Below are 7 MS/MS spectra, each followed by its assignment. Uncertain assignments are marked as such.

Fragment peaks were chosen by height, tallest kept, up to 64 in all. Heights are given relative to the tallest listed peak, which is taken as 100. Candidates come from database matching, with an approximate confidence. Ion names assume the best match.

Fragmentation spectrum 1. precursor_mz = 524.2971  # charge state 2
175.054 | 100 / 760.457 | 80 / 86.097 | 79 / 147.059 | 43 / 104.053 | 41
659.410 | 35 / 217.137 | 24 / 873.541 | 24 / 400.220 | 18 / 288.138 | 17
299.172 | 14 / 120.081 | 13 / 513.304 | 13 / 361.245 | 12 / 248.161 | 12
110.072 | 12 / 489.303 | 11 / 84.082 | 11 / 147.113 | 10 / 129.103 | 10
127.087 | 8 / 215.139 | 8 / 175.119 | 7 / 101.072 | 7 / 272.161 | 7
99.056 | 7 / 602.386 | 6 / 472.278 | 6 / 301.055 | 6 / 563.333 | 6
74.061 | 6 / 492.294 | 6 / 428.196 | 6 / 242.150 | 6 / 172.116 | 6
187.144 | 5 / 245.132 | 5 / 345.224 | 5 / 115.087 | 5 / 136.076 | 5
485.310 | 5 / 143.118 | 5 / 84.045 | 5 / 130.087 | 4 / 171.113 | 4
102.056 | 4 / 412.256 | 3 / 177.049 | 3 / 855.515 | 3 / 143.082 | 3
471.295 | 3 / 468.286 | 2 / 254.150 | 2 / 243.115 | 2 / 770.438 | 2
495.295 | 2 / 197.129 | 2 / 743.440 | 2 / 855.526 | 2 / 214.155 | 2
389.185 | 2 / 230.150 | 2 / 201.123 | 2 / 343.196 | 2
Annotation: y(1) = 147.113, y(2) = 248.161, y(3) = 361.245, y(4) = 489.303, y(5) = 602.386, y(6) = 659.410, y(7) = 760.457, y(8) = 873.541, b(1) = 175.054, b(2) = 288.138, b(3) = 389.185, y(1)-H2O = 129.103, y(1)-NH3 = 130.087, y(2)-H2O = 230.150, y(4)-H2O = 471.295, y(4)-NH3 = 472.278, y(8)-H2O = 855.526, b(4)-H2O = 428.196, a(1) = 147.059, int(GI-CO) = 143.118, int(GI) = 171.113, int(IT-CO) = 187.144, int(IT-H2O) = 197.129, int(IQ-CO) = 214.155, int(IT) = 215.139, int(IQ) = 242.150, int(ITG-H2O) = 254.150, int(ITG) = 272.161, int(GIQ) = 299.172, int(QIT) = 343.196, int(TGIQ) = 400.220, int(GIQI) = 412.256, imm(T) = 74.061, imm(Q-NH3) = 84.045, imm(K-NH3) = 84.082, imm(L/I) = 86.097, imm(Q) = 101.072, imm(M) = 104.053
Plausible peptides:
1. [Carbamyl]-MITGIQITK: 90%
Formula: C45H82N12O14S | Explained intensity: 79% | Taxon: Enterobacter cloacae | Neutral mass: 1046.580 Da | Residues whose order the peaks leave open: none

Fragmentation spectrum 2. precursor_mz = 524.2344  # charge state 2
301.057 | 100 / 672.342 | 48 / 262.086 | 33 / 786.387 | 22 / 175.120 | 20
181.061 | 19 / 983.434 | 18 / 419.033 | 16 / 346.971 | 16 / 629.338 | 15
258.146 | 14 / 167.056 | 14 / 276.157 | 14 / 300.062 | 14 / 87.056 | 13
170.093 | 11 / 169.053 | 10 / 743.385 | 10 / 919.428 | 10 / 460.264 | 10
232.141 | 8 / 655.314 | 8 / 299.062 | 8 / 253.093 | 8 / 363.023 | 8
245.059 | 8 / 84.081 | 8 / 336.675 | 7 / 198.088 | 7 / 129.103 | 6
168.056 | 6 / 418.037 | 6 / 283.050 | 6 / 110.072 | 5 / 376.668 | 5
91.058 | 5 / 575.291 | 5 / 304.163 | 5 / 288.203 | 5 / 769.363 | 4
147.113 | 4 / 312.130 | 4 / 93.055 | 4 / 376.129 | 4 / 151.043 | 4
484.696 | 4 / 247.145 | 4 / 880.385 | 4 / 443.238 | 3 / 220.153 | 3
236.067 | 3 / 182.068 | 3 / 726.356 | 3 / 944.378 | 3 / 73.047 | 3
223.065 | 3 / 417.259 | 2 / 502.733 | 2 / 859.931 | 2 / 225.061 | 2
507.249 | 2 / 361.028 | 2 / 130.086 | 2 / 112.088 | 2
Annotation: y(1) = 175.120, y(2) = 232.141, y(4) = 460.264, y(5) = 575.291, y(6) = 672.342, y(6)²⁺ = 336.675, y(7) = 786.387, b(2) = 262.086, b(3) = 376.129, y(4)-NH3 = 443.238, y(6)-NH3 = 655.314, y(7)-NH3 = 769.363, b(2)-CH4SO = 198.088, b(2)-NH3 = 245.059, b(3)-CH4SO = 312.130, a(1) = 87.056, imm(R-NH3) = 112.088
Plausible peptides:
1. NM[Oxidation]NPDGK[Carbamyl]GR: 90%
Formula: C39H66N16O16S | Explained intensity: 33% | Neutral mass: 1046.454 Da | Residues whose order the peaks leave open: N1-M2, G6-K7

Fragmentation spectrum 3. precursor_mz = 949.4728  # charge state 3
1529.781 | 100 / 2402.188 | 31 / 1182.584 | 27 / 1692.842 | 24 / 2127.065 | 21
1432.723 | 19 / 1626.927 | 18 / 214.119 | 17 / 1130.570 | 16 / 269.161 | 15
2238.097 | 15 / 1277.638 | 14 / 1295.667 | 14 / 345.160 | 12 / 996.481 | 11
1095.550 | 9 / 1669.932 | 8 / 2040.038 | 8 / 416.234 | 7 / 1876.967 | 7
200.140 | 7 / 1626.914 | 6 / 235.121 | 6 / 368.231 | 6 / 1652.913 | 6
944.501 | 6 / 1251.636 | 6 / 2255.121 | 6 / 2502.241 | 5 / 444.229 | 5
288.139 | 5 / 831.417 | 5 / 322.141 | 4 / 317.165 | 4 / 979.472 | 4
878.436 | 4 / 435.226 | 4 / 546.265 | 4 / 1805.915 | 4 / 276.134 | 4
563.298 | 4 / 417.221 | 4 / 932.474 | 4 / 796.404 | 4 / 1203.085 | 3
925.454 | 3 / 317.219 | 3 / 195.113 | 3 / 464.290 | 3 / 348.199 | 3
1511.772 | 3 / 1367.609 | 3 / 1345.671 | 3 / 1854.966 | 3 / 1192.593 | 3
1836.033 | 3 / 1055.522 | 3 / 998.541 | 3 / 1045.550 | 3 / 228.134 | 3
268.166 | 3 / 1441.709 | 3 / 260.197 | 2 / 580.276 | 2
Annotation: y(2) = 260.197, y(3) = 317.219, y(4) = 464.290, y(7) = 796.404, y(8) = 925.454, y(9) = 996.481, y(10) = 1095.550, y(11) = 1182.584, y(12) = 1295.667, y(13) = 1432.723, y(14) = 1529.781, y(15) = 1692.842, y(16) = 1805.915, y(17) = 1876.967, y(18) = 2040.038, y(19) = 2127.065, y(20) = 2255.121, y(21) = 2402.188, b(3) = 214.119, b(4) = 345.160, b(5) = 444.229, y(14)-H2O = 1511.772, y(19)-NH3²⁺ = 1055.522, y(20)-NH3 = 2238.097, y(21)-H2O²⁺ = 1192.593, a(4) = 317.165, a(5) = 416.234, int(PH) = 235.121, int(FQ) = 276.134, int(VGM) = 288.139, int(SYA) = 322.141, int(SYAL) = 435.226
Plausible peptides:
1. GVGMVFQSYALYPHLSVAENMSFGLK with an M+1 precursor: 98%
Formula: C131H197N31O36S2 | Explained intensity: 69% | Neutral mass: 2845.397 Da (M+1 peak) | Residues whose order the peaks leave open: G1-G3, N20-S22, L25-K26

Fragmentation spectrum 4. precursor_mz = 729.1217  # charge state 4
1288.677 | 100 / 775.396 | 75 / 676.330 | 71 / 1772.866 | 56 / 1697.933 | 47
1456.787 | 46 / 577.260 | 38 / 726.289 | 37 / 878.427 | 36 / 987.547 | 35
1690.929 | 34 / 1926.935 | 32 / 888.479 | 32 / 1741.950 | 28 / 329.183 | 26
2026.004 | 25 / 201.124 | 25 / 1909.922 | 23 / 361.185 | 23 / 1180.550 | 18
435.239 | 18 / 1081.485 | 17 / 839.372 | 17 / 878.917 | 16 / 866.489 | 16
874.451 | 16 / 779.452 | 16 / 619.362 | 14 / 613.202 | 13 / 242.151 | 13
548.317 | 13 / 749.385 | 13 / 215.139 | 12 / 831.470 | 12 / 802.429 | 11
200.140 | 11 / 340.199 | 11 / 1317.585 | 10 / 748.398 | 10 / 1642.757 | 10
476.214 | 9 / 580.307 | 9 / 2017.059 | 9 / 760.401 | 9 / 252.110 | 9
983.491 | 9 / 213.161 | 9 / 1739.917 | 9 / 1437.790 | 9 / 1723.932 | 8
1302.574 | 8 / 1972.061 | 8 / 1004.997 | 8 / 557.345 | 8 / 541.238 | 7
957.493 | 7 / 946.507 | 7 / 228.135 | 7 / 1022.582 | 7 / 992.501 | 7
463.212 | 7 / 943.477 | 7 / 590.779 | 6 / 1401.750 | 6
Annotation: y(3) = 361.185, y(4) = 476.214, y(5) = 577.260, y(6) = 676.330, y(7) = 775.396, y(8) = 888.479, y(9) = 987.547, b(2) = 252.110, b(5) = 613.202, b(6) = 726.289, b(7) = 839.372, b(9) = 1081.485, b(9)²⁺ = 541.238, b(10) = 1180.550, b(10)²⁺ = 590.779, b(14) = 1642.757, b(15)²⁺ = 878.427, b(16) = 1926.935, b(17) = 2026.004, b(16)-NH3 = 1909.922, b(17)-NH3²⁺ = 1004.997, int(NI-CO) = 200.140, int(VT) = 201.124, int(VI) = 213.161, int(NI) = 228.135, int(LQ) = 242.151
Plausible peptides:
1. HNMDDILQNVPNHNIK[Carbamyl]VIVVTDGER: 90%
Formula: C123H201N39O41S | Explained intensity: 48% | Neutral mass: 2912.458 Da | Residues whose order the peaks leave open: H1-N2, M3-D5, Q8-N9, P11-N14, G23-R25

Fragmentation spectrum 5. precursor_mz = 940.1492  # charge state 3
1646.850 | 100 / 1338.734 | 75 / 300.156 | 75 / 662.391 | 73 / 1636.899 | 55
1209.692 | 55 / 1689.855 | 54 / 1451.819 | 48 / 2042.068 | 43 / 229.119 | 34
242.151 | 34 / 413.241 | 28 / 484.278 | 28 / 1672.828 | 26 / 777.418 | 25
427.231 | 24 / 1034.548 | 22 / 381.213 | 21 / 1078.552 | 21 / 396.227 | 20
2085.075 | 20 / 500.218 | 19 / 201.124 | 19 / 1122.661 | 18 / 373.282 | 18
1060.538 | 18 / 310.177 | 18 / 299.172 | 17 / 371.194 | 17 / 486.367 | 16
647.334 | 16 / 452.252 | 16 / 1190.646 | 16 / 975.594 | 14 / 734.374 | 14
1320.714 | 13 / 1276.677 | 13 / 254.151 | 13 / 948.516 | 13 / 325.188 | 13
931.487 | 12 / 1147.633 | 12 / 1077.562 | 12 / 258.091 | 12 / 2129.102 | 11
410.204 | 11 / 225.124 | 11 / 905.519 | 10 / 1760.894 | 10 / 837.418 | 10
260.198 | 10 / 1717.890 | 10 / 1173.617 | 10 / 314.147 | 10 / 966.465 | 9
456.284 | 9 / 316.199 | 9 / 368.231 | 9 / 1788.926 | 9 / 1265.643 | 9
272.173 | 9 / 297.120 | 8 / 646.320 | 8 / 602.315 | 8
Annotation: no ion series assigned
Plausible peptides: no confident match
Neutral mass: 2817.426 Da

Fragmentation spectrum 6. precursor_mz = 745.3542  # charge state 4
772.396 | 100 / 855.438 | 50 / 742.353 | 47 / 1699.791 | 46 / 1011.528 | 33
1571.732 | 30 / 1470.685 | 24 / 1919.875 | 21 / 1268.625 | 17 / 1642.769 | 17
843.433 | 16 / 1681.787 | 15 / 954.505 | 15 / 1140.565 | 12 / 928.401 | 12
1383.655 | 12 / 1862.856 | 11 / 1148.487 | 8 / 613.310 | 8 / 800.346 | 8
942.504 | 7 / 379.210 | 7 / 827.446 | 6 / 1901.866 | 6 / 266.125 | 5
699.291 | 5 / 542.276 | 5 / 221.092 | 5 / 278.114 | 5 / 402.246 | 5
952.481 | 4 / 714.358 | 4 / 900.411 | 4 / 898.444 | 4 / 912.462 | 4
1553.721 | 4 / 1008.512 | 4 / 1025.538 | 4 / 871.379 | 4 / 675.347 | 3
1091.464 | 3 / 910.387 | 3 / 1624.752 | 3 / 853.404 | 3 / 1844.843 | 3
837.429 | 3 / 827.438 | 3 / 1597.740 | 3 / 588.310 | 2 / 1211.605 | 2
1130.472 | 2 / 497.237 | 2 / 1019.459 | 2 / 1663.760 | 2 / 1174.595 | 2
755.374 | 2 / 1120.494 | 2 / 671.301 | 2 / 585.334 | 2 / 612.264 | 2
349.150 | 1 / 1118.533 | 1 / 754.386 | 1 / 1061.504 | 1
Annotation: no ion series assigned
Plausible peptides: unassigned
Neutral mass: 2977.388 Da

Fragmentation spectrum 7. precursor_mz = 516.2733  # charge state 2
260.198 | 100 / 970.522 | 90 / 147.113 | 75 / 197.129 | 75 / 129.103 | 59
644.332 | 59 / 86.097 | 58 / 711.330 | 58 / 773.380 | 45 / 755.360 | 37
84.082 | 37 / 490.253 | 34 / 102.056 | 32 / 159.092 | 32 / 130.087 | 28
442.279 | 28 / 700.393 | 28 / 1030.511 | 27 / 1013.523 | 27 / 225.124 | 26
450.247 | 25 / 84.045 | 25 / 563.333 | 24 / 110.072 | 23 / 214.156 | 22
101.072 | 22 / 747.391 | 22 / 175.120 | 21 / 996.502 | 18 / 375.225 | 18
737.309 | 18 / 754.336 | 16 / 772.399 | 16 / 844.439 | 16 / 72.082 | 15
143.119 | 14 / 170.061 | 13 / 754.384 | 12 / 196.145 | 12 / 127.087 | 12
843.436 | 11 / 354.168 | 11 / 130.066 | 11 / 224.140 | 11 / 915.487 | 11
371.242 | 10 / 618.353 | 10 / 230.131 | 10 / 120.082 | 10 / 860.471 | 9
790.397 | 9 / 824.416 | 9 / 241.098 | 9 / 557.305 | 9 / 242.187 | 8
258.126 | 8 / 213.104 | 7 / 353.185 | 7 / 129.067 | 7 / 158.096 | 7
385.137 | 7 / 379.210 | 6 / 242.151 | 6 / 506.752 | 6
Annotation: y(1) = 147.113, y(2) = 260.198, y(3) = 375.225, y(4) = 490.253, y(6) = 790.397, b(2) = 242.151, y(1)-H2O = 129.103, y(1)-NH3 = 130.087, y(2)-H2O = 242.187, y(5)-NH3 = 644.332, b(2)-H2O = 224.140, b(2)-NH3 = 225.124, b(3)-H2O = 353.185, b(3)-NH3 = 354.168, b(6)-H2O = 754.336, a(1) = 101.072, a(2) = 214.156, imm(E-H2O) = 84.045, imm(K-NH3) = 84.082, imm(L/I) = 86.097, imm(E) = 102.056
Plausible peptides:
1. QLEK[Carbamyl]DDIK: 90%
Formula: C43H74N12O17 | Explained intensity: 44% | Neutral mass: 1030.532 Da | Residues whose order the peaks leave open: Q1-L2, E3-K4

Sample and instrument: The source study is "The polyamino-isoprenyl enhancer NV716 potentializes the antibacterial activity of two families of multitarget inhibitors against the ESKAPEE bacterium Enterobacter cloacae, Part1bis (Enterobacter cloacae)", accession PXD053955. Derived from Enterobacter cloacae. The peptides come from proteins digested with trypsin. Note that the instrument was Q Exactive Plus. Fragment peaks have been charge-reduced to 1+ wherever their charge could be determined.